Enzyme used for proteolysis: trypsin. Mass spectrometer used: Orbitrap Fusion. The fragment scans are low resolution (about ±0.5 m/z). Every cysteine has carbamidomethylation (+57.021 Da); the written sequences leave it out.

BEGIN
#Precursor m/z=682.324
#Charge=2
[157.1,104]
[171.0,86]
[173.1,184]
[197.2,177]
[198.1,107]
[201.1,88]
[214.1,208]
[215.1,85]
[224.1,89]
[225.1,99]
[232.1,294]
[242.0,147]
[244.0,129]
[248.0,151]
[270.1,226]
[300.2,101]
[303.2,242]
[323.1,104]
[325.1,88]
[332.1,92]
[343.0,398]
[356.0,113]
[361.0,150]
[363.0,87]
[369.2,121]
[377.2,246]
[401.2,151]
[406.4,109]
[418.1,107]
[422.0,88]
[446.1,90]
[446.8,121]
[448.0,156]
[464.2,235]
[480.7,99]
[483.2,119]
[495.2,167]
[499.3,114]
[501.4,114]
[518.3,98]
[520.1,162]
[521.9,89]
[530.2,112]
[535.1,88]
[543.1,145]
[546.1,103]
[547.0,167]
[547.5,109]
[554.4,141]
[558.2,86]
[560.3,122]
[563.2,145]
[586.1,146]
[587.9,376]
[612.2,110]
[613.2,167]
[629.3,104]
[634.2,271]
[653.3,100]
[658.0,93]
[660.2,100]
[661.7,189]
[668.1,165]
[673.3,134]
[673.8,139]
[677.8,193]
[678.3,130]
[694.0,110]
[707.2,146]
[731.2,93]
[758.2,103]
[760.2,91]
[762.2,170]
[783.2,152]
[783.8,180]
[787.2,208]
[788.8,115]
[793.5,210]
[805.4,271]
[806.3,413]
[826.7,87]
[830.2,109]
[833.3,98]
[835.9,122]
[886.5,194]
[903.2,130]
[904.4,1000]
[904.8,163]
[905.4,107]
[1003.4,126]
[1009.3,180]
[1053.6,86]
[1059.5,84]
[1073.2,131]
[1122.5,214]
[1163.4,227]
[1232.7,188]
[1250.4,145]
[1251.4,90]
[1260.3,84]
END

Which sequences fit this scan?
{"ISCVVEEEDGVK": "firm, 99%"}

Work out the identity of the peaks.
173.1,a2
201.1,b2
303.2,y3
343.0,b3-H2O
361.0,b3
401.2,y4-NH3
418.1,y4
547.0,y5
673.3,precursor-H2O²⁺
805.4,y7
904.4,y8
1003.4,y9
1163.4,y10
1250.4,y11
1251.4,y11 iso1

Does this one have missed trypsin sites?
Missed cleavages: none.

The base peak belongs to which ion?
Assignment for m/z 904.4: y8, i.e. the last 8 residues (VEEEDGVK), charge 1+.

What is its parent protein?
aspartate kinase (Tery_0087, Q11A81), residues 572 to 583.

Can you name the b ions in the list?
b2 and b3.